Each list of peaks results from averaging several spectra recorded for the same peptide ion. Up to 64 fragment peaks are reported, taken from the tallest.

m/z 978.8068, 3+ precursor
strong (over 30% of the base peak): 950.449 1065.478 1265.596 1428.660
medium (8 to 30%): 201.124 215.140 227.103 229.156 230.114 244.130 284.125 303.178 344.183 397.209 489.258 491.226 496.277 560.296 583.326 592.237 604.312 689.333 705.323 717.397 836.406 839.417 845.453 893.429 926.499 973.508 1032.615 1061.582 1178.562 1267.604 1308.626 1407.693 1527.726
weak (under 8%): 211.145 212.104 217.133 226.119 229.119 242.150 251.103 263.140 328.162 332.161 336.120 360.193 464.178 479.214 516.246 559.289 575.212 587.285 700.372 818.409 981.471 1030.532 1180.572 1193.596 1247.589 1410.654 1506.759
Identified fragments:
1065.478: y9+
950.449: y8+
1265.596: y11+
1428.660: y12+
560.296: y4+
1178.562: y10+
893.429: y7+
689.333: y5+
489.258: y3+
1308.626: b12+
717.397: b7+
604.312: b6+
836.406: y6+
1407.693: b13+
303.178: y2+
845.453: b8+
973.508: b9+
1527.726: y13+
491.226: b5+
201.124: SI internal
328.162: b4+
263.140: VY internal
1506.759: b14+
587.285: b6-NH3+
251.103: YS internal
464.178: QGYD internal
229.119: ID internal
1410.654: y12-H2O+
242.150: LQ internal
336.120: GYD internal
1193.596: b11+
1030.532: b10+
1247.589: y11-H2O+
700.372: b7-NH3+
479.214: YSID internal
What it could be:
1. GAAQYLLQQGYDVVYSIDGGFEAWQR	near certain
Molecular formula: C134H192N34O41; Calculated mass: 2933.3984 Da; Matched intensity: 69%; Bond coverage: 21 of 25; Organism: Escherichia coli; Stretches of unproven order: G1-Q4, Q25-R26

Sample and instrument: Taxonomy: Escherichia coli. Tandem mass spectra were obtained by HCD.